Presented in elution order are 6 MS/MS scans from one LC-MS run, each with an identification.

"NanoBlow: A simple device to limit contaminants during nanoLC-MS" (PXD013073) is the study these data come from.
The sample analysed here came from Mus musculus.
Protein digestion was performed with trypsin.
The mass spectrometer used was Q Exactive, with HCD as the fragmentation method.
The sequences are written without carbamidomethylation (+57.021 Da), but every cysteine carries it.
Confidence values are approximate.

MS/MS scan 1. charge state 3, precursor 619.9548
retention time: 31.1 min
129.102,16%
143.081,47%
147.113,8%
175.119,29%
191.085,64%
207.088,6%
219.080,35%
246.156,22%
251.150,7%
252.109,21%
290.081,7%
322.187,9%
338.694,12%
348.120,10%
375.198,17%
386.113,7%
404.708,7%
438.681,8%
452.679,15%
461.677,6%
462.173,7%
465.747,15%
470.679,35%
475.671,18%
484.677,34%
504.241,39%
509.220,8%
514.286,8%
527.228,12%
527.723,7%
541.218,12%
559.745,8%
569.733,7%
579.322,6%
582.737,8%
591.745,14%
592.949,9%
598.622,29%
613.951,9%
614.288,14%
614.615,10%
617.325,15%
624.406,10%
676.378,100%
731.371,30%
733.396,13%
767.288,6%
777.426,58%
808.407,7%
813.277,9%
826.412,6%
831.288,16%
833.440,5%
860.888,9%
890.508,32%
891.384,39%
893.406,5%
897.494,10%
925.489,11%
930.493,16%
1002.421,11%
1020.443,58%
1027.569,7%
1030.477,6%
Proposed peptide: HNNCM(+15.99)ASHLTPAVYAR
Est. probability: 99%
Other candidates: none close
Source protein: Creatine kinase U-type, mitochondrial (Ckmt1, P30275)
Order not fixed by the main ion series: H1-N2, N3-S7, A12-Y14
Peak identities:
175.119 → y1 +R
246.156 → y2 +A
579.322 → y5 +AVY
676.378 → y6 +P
338.694 → y6 2+
777.426 → y7 +T
890.508 → y8 +L
1027.569 → y9 +H
514.286 → y9 2+
252.109 → b2 +HN
831.288 → b7
484.677 → b8 2+ +H
541.218 → b9 2+ +L
591.745 → b10 2+ +T
767.288 → b7-CH4SO
813.277 → b7-H2O
475.671 → b8-H2O 2+
582.737 → b10-H2O 2+
598.622 → prec-CH4SO 3+
613.951 → prec-H2O 3+
614.288 → prec-H2O 3+ M+1
Probable second peptide in the scan: SMECNLEEAR, charge 2, m/z 619.76; its peaks: b2 219.080, b3 348.120, y3 375.198, y4 504.241, y5 617.325, y6 731.371, y8 1020.443

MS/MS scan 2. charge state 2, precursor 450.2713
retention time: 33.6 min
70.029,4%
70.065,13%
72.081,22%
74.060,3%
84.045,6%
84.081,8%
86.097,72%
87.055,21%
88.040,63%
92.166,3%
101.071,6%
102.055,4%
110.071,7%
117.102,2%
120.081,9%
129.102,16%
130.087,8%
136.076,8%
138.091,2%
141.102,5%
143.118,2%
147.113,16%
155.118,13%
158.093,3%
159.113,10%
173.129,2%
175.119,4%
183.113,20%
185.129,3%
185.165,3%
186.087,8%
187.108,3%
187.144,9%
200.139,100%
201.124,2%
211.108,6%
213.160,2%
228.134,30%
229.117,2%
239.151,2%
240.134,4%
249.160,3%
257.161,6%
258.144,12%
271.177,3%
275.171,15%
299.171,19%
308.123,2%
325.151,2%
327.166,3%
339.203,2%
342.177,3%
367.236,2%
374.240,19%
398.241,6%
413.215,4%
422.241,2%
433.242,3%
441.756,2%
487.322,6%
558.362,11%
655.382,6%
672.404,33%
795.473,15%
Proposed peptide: NLNAIVQK
Est. probability: 99%
Other candidates: none close
Source protein: Coronin-1A (Coro1a, O89053)
Order not fixed by the main ion series: N1-L2
Peak identities:
147.113 → y1 +K
275.171 → y2 +Q
374.240 → y3 +V
487.322 → y4 +I
558.362 → y5 +A
672.404 → y6 +N
228.134 → b2 +NL
342.177 → b3 +N
413.215 → b4 +A
129.102 → y1-H2O
130.087 → y1-NH3
257.161 → y2-H2O
258.144 → y2-NH3
655.382 → y6-NH3
211.108 → b2-NH3
325.151 → b3-NH3
87.055 → a1
200.139 → a2
441.756 → prec-NH3 2+
158.093 → NA-CO internal
185.129 → AI internal
185.165 → IV-CO internal
186.087 → NA internal
213.160 → IV internal
299.171 → LNA internal
398.241 → NAIV internal
72.081 → immonium V
84.045 → immonium Q-NH3
84.081 → immonium K-NH3
86.097 → immonium L/I
101.071 → immonium Q

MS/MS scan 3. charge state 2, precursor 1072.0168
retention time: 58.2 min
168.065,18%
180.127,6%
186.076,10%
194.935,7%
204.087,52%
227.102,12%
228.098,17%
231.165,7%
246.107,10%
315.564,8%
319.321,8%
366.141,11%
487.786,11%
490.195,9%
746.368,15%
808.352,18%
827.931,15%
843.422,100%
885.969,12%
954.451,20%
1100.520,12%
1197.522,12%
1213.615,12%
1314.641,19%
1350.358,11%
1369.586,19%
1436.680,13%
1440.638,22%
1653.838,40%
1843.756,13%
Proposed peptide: MAGETPELTLEQPPQDASTK
Est. probability: 90%
Other candidates: none close
Order not fixed by the main ion series: M1-T5, P6-L8, E11-Q12, P14-K20
Peak identities:
746.368 → y7
843.422 → y8 +P
1100.520 → y10 +EQ
1213.615 → y11 +L
1314.641 → y12 +T
1653.838 → y15 +PEL
490.195 → b5
954.451 → y9-NH3
227.102 → PE internal

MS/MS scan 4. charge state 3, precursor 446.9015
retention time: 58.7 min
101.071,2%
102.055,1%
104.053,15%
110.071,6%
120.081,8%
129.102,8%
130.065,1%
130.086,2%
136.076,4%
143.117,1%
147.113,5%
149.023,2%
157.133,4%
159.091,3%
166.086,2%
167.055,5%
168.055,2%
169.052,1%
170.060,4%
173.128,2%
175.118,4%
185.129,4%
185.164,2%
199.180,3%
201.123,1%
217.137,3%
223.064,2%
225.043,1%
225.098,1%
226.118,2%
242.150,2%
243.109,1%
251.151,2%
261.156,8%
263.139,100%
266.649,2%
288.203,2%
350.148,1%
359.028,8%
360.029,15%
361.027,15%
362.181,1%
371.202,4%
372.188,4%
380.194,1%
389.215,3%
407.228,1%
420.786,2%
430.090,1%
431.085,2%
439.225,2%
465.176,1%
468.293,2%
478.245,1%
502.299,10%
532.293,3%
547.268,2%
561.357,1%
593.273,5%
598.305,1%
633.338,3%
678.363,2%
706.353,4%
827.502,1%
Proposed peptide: KWYDLMIQNK
Est. probability: 99%
Other candidates: none close
Source protein: Succinate-semialdehyde dehydrogenase, mitochondrial (Aldh5a1, Q8BWF0)
Order not fixed by the main ion series: K1-Y3
Peak identities:
147.113 → y1 +K
261.156 → y2 +N
389.215 → y3 +Q
502.299 → y4 +I
633.338 → y5 +M
478.245 → b3 +KWY
593.273 → b4 +D
706.353 → b5 +L
129.102 → y1-H2O
130.086 → y1-NH3
371.202 → y3-H2O
372.188 → y3-NH3
678.363 → a5
465.176 → WYD internal
101.071 → immonium Q
104.053 → immonium M
136.076 → immonium Y
159.091 → immonium W

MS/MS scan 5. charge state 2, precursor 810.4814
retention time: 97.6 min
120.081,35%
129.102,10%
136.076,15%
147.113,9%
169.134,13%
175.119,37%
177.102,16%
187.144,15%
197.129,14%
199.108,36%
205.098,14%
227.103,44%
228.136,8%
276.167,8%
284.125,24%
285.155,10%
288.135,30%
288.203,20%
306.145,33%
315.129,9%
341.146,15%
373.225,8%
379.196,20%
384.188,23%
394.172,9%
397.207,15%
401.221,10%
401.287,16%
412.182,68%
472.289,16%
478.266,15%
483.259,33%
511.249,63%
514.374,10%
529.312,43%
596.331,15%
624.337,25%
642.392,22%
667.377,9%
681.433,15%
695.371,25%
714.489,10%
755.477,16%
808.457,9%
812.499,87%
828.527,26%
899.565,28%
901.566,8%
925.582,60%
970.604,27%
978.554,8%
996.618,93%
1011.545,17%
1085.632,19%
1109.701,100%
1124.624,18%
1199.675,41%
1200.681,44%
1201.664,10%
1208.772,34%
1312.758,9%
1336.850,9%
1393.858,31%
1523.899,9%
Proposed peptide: PEGGAVLALGLLGPVTR
Est. probability: 90%
Other candidates: none close
Order not fixed by the main ion series: P1-E2, P14-V15
Peak identities:
175.119 → y1 +R
276.167 → y2 +T
472.289 → y4 +PV
529.312 → y5 +G
642.392 → y6 +L
755.477 → y7 +L
812.499 → y8 +G
925.582 → y9 +L
996.618 → y10 +A
1109.701 → y11 +L
1208.772 → y12 +V
1393.858 → y15 +GGA
227.103 → b2 +PE
284.125 → b3 +G
341.146 → b4 +G
412.182 → b5 +A
511.249 → b6 +V
624.337 → b7 +L
695.371 → b8 +A
808.457 → b9 +L
978.554 → b11 +GL
394.172 → b5-H2O
199.108 → a2
384.188 → a5
483.259 → a6
667.377 → a8
169.134 → PV-CO internal
197.129 → PV internal
228.136 → GAV internal
285.155 → GGAV internal
315.129 → EGGA internal

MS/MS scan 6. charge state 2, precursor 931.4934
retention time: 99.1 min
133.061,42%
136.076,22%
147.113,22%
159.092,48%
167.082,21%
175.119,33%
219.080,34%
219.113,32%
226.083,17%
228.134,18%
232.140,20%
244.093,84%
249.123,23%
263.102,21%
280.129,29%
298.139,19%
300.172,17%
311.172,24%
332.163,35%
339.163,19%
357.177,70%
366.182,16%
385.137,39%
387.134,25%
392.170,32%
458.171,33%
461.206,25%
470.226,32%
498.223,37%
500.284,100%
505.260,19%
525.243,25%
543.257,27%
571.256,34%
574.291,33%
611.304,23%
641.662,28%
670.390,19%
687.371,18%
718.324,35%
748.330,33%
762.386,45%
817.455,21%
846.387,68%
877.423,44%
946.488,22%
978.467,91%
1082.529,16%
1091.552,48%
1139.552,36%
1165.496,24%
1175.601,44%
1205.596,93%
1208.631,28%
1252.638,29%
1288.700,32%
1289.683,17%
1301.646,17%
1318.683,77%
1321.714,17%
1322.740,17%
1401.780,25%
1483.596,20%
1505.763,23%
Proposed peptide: M(+15.99)ALELLTQEFGIPVER
Est. probability: 99%
Other candidates: none close
Source protein: Alanine--tRNA ligase, cytoplasmic (Aars1, Q8BGQ7)
Order not fixed by the main ion series: M1-A2, T7-Q8, G11-I12, P13-E15
Peak identities:
175.119 → y1 +R
500.284 → y4 +PVE
670.390 → y6 +GI
817.455 → y7 +F
946.488 → y8 +E
1175.601 → y10 +TQ
1288.700 → y11 +L
1401.780 → y12 +L
219.080 → b2 +M(+15.99)A
332.163 → b3 +L
461.206 → b4 +E
574.291 → b5 +L
687.371 → b6 +L